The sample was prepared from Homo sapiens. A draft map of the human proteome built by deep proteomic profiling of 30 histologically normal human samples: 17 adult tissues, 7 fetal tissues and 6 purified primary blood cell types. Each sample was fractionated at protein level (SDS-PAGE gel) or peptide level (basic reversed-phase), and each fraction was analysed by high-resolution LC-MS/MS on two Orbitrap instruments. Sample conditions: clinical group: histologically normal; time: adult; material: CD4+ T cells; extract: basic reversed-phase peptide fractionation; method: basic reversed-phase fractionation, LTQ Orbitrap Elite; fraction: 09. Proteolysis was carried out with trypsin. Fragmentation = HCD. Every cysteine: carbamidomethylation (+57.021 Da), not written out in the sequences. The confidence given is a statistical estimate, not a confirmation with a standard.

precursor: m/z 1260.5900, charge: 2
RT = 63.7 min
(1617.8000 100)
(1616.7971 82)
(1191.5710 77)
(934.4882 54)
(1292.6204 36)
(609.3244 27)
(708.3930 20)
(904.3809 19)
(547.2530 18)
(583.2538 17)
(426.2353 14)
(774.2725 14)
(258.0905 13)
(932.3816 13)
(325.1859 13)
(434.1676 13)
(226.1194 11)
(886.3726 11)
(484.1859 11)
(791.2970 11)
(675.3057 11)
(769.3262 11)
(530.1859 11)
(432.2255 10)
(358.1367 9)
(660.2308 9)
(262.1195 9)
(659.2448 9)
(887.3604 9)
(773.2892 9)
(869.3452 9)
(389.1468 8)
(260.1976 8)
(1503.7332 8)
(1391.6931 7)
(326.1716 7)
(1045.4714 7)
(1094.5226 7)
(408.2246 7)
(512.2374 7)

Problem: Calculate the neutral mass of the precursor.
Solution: 2519.165 Da, i.e. (m/z − 1.00728) × 2.

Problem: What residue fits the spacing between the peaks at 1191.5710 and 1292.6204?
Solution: The gap amounts to 101.0494; the matching residue is threonine (T) at residue mass 101.0477.

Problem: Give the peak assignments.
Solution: 226.1194 = int(PQ), 258.0905 = int(PC), 260.1976 = y2+, 262.1195 = int(FN), 325.1859 = int(NIP), 326.1716 = int(PEV), 358.1367 = b4+, 426.2353 = int(PQVT), 432.2255 = int(GFNI), 434.1676 = int(N[Deamidated]GFN), 484.1859 = int(PCPE), 512.2374 = int(PEVGE), 530.1859 = b6+, 583.2538 = int(PCPEV), 609.3244 = y5+, 659.2448 = b7-H2O+, 660.2308 = b7-NH3+, 708.3930 = y6+, 773.2892 = b8-H2O+, 774.2725 = b8-NH3+, 791.2970 = b8+, 886.3726 = b9-H2O+, 887.3604 = b9-NH3+, 904.3809 = b9+, 934.4882 = y8+, 1094.5226 = y9+, 1191.5710 = y10+, 1292.6204 = y11+, 1391.6931 = y12+, 1616.7971 = y14+, 1617.8000 = y14+ M+1

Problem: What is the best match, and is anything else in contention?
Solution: DGGQN[Deamidated]GFNIPQVTPCPEVGEYLK (0.98)

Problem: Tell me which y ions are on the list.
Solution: y2, y5, y6, y8, y9, y10, y11, y12 and y14.